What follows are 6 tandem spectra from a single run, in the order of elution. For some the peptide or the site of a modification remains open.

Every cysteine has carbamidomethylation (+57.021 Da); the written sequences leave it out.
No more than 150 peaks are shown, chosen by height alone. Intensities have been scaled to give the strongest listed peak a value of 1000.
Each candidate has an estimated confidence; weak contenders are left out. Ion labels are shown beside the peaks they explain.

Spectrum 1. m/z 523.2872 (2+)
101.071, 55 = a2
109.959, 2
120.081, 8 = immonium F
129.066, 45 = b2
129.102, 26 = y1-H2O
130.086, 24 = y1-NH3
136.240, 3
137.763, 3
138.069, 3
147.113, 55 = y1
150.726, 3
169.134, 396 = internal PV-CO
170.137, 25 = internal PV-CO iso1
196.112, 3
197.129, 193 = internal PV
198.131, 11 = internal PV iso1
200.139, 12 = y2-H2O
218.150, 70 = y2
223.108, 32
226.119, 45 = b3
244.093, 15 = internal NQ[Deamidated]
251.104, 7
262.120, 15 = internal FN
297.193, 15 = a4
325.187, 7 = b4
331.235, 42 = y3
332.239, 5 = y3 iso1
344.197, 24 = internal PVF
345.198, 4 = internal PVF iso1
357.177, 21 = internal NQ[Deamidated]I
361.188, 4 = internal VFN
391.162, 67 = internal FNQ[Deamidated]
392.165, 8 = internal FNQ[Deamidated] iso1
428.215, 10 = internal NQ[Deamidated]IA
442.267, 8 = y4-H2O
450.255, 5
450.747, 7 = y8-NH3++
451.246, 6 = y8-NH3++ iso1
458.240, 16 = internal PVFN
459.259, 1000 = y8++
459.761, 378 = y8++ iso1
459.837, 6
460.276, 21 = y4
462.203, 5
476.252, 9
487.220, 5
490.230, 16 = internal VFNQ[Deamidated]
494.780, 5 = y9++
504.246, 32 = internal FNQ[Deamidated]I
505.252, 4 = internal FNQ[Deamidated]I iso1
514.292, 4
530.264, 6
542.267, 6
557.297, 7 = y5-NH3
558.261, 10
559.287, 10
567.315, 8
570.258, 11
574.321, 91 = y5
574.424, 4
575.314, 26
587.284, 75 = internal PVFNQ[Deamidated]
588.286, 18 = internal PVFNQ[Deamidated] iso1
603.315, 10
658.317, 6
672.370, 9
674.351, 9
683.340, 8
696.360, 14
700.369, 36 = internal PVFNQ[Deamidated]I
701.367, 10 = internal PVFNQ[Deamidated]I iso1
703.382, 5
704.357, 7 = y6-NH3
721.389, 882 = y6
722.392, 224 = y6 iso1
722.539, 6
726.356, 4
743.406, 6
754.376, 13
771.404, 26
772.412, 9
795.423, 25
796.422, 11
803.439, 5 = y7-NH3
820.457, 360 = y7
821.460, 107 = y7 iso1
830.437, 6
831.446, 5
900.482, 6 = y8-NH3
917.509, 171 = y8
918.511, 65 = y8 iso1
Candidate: GAPVFNQ[Deamidated]IAK
Probability: 70%
Could also be: GAPVFN[Deamidated]QIAK, 30%

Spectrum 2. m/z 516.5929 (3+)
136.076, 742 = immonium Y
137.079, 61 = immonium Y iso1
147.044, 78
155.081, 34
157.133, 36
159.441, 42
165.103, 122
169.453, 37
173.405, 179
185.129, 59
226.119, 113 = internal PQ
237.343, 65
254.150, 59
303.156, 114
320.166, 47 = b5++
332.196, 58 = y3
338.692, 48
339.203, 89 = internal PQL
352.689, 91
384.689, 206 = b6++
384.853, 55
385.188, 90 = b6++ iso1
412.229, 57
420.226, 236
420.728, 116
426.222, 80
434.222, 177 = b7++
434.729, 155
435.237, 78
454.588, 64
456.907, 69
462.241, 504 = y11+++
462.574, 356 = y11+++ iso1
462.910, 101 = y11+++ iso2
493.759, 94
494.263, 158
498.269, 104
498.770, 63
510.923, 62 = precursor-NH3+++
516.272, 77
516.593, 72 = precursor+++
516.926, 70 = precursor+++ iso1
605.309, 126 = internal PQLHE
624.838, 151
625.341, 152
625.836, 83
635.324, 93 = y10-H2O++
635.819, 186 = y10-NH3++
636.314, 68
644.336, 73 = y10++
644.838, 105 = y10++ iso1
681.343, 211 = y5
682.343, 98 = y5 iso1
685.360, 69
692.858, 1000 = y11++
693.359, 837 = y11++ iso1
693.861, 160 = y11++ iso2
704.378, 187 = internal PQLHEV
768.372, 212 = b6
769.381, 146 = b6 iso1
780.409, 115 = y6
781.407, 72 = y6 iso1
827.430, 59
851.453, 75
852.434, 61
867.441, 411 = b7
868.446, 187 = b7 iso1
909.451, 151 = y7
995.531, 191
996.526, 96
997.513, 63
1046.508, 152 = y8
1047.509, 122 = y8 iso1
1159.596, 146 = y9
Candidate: YPQLHEVFW[Oxidation]NAK
Probability: 75%
Could also be: n/a

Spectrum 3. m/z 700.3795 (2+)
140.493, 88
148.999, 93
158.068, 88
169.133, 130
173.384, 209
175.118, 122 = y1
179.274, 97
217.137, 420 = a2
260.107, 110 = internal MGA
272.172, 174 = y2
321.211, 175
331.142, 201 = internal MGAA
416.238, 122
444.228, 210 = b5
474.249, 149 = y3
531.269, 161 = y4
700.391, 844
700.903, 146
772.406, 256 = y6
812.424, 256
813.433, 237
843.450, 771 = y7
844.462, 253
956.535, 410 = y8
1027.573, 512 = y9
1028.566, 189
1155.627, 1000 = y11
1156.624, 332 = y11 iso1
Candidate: IMGAAIAQLGW[Oxidation]PR
Probability: 75%
Could also be: n/a

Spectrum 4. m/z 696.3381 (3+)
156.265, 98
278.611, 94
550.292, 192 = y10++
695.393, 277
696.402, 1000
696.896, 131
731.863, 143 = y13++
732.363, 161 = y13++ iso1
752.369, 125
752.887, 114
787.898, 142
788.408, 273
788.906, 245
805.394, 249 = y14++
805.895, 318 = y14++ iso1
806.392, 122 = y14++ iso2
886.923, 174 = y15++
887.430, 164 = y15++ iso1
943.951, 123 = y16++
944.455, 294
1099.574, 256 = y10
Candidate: VTNYFDFTPQHTASFVGR
Probability: 90%
Could also be: n/a

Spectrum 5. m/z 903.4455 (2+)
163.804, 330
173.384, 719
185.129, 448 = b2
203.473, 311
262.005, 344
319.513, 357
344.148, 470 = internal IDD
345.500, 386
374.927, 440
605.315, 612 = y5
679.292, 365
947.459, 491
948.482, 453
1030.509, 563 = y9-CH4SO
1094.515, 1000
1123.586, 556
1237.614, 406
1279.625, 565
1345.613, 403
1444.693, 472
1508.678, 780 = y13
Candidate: LAIDDALM[Oxidation]NEVSEIQ[Deamidated]K
Probability: 85%
Could also be: n/a

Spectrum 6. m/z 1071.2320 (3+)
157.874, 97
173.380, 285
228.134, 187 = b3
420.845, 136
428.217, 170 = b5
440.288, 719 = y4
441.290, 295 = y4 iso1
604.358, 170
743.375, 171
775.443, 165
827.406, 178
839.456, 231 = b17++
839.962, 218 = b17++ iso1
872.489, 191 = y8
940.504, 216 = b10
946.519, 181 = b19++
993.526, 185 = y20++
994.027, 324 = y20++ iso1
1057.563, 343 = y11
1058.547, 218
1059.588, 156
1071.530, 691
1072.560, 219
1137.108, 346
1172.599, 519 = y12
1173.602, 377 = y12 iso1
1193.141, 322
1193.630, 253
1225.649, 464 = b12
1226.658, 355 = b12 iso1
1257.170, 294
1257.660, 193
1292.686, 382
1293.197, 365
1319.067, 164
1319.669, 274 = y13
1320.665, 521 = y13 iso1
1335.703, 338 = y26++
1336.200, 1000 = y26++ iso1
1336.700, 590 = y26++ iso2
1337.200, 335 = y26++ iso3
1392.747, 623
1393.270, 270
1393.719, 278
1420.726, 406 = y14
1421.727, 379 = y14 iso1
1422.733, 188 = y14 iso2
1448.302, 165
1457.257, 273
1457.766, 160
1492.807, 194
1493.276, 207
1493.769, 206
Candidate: AGVAELSAQLERPNLGALTFDGGAVDFAPPVK with an M+1 precursor
Probability: 75%
Could also be: AGVAELSAQLERPN[Deamidated]LGALTFDGGAVDFAPPVK, 10%

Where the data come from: The sample originates from Ferrimicrobium acidiphilum DSM 19497. Sample details: strain: DSM 19497; material: cells. The protease used was trypsin. Instrument: Orbitrap Fusion; fragmentation: HCD.